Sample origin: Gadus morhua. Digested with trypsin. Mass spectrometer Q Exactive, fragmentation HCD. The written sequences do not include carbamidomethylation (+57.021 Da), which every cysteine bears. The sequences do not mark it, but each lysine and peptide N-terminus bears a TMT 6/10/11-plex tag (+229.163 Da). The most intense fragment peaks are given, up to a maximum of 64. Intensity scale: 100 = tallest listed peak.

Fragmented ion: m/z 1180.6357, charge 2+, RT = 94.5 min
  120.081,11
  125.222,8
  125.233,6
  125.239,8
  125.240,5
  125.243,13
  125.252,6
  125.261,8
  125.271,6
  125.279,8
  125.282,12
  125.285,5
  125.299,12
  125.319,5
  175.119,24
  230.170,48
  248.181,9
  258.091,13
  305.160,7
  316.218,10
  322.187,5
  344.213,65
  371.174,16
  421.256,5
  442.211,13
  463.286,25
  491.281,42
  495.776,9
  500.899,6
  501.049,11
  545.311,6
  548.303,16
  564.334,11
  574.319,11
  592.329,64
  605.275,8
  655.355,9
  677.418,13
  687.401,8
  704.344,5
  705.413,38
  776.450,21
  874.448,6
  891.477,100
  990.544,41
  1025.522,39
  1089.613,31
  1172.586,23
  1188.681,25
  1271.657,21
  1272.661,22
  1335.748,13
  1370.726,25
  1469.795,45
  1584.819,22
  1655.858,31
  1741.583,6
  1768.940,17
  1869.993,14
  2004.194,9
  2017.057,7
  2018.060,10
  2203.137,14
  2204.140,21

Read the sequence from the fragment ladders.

Precursor at m/z 1180.6357 and 2+, hence neutral mass 2359.257 Da.

y series from the C-terminal end, starting value H2O + H+ (19.018):
y1 175.119: +156.101 = R
y2 322.187: +147.068 = F
y3 421.256: +99.069 = V
y5 655.355: +234.099 = a mass that would fit A + Y, or F + S, or H + P
y? 1025.522: +370.167 = residues left unassigned
y? 1172.586: +147.064 = F
y? 1271.657: +99.071 = V
y? 1370.726: +99.069 = V
y? 1469.795: +99.069 = V
y? 1584.819: +115.024 = D
y? 1655.858: +71.039 = A
y? 1768.940: +113.082 = L/I
y? 1869.993: +101.053 = T
y? 2017.057: +147.064 = F
What remains between the final y ion and the whole peptide (MH+)? 343.21 = N with the terminal +229.16

Starting from a proton (1.007), the b series reads from the N-terminus:
b1 344.213: +343.206 = N with the terminal +229.16
b2 491.281: +147.068 = F
b3 592.329: +101.048 = T
b4 705.413: +113.084 = L/I
b5 776.450: +71.037 = A
b6 891.477: +115.027 = D
b7 990.544: +99.067 = V
b8 1089.613: +99.069 = V
b9 1188.681: +99.068 = V
b10 1335.748: +147.067 = F

The steps fix NFTLADVVVF[gap 370.167][gap 234.099]VFR, where a mass stands for residues that they leave open. Leu and Ile weigh the same, so both are written L.

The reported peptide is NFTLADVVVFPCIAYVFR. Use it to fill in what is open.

370.167 Da is PC[+57.0215]I, whose residues add up to 370.167.
234.099 Da is AY, whose residues add up to 234.100.
Peptide mass: 2359.260 Da (calculated).

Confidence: firm, 99%
Peak annotations: 120.081 -> F immonium | 175.119 -> y1 | 230.170 -> cleaved tag | 258.091 -> internal-PC | 305.160 -> y2-17 | 316.218 -> a1 | 322.187 -> y2 | 344.213 -> b1 | 371.174 -> internal-PCI | 421.256 -> y3 | 442.211 -> internal-PCIA | 463.286 -> a2 | 491.281 -> b2 | 564.334 -> a3 | 574.319 -> b3-18 | 592.329 -> b3 | 605.275 -> internal-PCIAY | 655.355 -> y5 | 677.418 -> a4 | 687.401 -> b4-18 | 704.344 -> internal-PCIAYV | 705.413 -> b4 | 776.450 -> b5 | 874.448 -> b6-17 | 891.477 -> b6 | 990.544 -> b7 | 1025.522 -> y8 | 1089.613 -> b8 | 1172.586 -> y9 | 1188.681 -> b9 | 1271.657 -> y10 | 1272.661 -> y10 isotope | 1335.748 -> b10 | 1370.726 -> y11 | 1469.795 -> y12 | 1584.819 -> y13 | 1655.858 -> y14 | 1768.940 -> y15 | 1869.993 -> y16 | 2017.057 -> y17 | 2018.060 -> y17 isotope